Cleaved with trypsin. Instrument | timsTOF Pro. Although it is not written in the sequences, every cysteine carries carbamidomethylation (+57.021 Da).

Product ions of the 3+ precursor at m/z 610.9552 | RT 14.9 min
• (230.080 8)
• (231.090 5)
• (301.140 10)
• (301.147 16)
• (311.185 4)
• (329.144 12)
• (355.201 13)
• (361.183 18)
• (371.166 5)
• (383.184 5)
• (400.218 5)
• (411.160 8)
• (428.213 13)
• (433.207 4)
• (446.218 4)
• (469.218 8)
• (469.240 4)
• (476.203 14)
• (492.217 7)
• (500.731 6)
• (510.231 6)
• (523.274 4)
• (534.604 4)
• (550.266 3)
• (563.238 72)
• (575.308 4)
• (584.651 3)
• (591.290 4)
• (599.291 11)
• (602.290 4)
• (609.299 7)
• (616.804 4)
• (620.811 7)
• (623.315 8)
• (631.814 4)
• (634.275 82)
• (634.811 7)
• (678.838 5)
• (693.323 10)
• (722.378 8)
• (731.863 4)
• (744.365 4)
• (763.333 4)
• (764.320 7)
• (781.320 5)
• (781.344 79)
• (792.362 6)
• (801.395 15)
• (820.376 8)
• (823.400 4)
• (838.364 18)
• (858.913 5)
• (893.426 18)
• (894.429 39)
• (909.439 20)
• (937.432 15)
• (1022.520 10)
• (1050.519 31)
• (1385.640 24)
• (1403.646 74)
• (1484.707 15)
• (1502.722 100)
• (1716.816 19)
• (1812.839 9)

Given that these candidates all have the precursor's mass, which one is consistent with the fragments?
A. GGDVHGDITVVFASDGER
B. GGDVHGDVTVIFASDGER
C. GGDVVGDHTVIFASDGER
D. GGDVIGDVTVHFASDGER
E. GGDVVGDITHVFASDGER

Best fit: C

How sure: 99%
Fragment ions: 361.18 -> y3, 476.20 -> y4, 563.24 -> y5, 634.28 -> y6, 781.34 -> y7, 894.43 -> y8, 1403.65 -> y13, 1502.72 -> y14, 801.40 -> y15^2+, 1716.82 -> y16, 858.91 -> y16^2+, 230.08 -> b3, 329.14 -> b4, 428.21 -> b5, 838.36 -> b9, 937.43 -> b10, 469.22 -> b10^2+, 1050.52 -> b11, 599.29 -> b12^2+, 634.81 -> b13^2+, 763.33 -> y7-H2O, 764.32 -> y7-NH3, 1385.64 -> y13-H2O, 693.32 -> y13-H2O^2+, 1484.71 -> y14-H2O, 301.15 -> a4, 400.22 -> a5, 909.44 -> a10, 1022.52 -> a11, 411.16 -> internal GDHT